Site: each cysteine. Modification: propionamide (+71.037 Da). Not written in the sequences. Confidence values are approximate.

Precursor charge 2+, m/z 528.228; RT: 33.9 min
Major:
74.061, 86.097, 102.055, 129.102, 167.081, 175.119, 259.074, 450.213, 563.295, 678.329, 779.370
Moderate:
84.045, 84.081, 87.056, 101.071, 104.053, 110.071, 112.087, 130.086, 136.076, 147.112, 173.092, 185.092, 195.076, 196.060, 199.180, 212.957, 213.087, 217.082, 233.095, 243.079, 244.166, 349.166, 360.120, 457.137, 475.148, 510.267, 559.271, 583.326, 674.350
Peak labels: y1 175.119, y2 349.166, y3 450.213, y4 563.295, y5 678.329, y6 779.370, b2-CH4SO 213.087, b2-H2O 259.074, b3-H2O 360.120, b4-H2O 475.148, a1 102.055, internal TD 217.082, T immonium 74.061, E-H2O immonium 84.045, L/I immonium 86.097, M immonium 104.053, R-NH3 immonium 112.087
Plausible peptides:
1. EM[Oxidation]TDLTCR (firm)
Mods: oxidation on M2
Monoisotopic mass: 1054.4423 Da
Intensity explained: 60%
Bonds covered: 6 of 7
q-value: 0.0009
Protein's organism: Bos taurus
Neutral mass: 1054.441 Da

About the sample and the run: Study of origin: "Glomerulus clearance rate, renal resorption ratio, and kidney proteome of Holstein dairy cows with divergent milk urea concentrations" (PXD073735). Species: Bos taurus. Recorded for this sample: strain: German Holstein; material: kidney cortex and medulla; medium: total mixed ration, 15% crude protein. Proteolysis was carried out with trypsin. Data were collected on Q Exactive HF.